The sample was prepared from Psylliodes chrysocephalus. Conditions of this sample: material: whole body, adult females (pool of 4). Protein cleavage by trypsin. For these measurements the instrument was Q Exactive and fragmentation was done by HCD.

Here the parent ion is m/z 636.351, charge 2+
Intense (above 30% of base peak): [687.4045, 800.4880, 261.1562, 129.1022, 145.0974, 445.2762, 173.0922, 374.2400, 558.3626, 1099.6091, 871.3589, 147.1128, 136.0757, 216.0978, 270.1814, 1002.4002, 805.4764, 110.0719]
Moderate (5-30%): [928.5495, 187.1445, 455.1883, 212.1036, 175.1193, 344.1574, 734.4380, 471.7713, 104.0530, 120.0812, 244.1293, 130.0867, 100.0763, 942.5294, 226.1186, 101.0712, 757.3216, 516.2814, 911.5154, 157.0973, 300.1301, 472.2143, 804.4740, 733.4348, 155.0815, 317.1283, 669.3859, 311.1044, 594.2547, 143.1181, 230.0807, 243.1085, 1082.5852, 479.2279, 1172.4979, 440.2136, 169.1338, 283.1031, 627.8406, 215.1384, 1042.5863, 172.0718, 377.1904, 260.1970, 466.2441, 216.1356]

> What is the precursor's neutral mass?
1270.687 Da, which is the difference m/z − 1.00728 multiplied by 2.

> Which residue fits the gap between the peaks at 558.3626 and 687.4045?
The residue mass of glutamate (E) is 129.0426, which matches the gap of 129.0419.

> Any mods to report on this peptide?
No, none to report.

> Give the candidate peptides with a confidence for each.
ATGNQLELALNK
Confidence: confident

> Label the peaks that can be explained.
147.11 (y1), 261.16 (y2), 374.24 (y3), 445.28 (y4), 558.36 (y5), 687.40 (y6), 800.49 (y7), 928.55 (y8), 1042.59 (y9), 1099.61 (y10), 173.09 (b2), 344.16 (b4), 472.21 (b5), 129.10 (y1-H2O), 130.09 (y1-NH3), 244.13 (y2-NH3), 669.39 (y6-H2O), 911.52 (y8-NH3), 1082.59 (y10-NH3), 155.08 (b2-H2O), 212.10 (b3-H2O), 455.19 (b5-NH3), 145.10 (a2), 627.84 (parent-NH3 2+), 172.07 (int GN), 243.11 (int NQ), 300.13 (int GNQ), 101.07 (immonium Q)

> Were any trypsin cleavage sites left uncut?
Missed sites: 0.

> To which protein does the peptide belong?
Ankyrin (PSYICH_LOCUS1177, A0A9P0G6T4), residues 1504 to 1515.

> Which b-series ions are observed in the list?
b2, b4 and b5.

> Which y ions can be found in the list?
y1, y2, y3, y4, y5, y6, y7, y8, y9 and y10.